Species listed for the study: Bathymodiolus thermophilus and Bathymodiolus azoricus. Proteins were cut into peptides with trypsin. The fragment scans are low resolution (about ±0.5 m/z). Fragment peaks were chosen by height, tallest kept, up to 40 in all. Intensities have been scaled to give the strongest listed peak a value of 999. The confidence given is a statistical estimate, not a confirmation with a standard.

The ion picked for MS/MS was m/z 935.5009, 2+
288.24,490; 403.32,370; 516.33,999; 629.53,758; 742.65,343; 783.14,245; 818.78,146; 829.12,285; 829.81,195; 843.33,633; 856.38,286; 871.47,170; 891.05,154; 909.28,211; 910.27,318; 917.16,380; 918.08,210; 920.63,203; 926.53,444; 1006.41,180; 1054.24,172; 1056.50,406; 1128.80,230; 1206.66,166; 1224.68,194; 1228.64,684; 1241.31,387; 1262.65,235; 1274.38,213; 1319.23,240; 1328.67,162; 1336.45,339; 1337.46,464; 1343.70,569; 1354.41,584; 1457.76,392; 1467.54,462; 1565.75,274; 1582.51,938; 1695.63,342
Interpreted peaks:
mz,ion
288.24,y2
403.32,y3
516.33,y4
629.53,y5
742.65,y6
843.33,y15(2+)
909.28,b9-H2O
926.53,p-H2O(2+)
1056.50,y9
1224.68,b12-NH3
1228.64,y11
1241.31,b12
1343.70,y12
1354.41,b13
1457.76,y13
1467.54,b14
1565.75,b15-NH3
1582.51,b15
1695.63,b16
Call: LAVENDGDLNSLILDLR
P(correct): 0.99
Alternatives: nothing close
PTMs: none
Formula: C80H136N22O29
Theoretical neutral mass: 1868.9844 Da
Error: +1.5 ppm
Share of listed intensity explained: 65%
Neutral mass: 1868.987 Da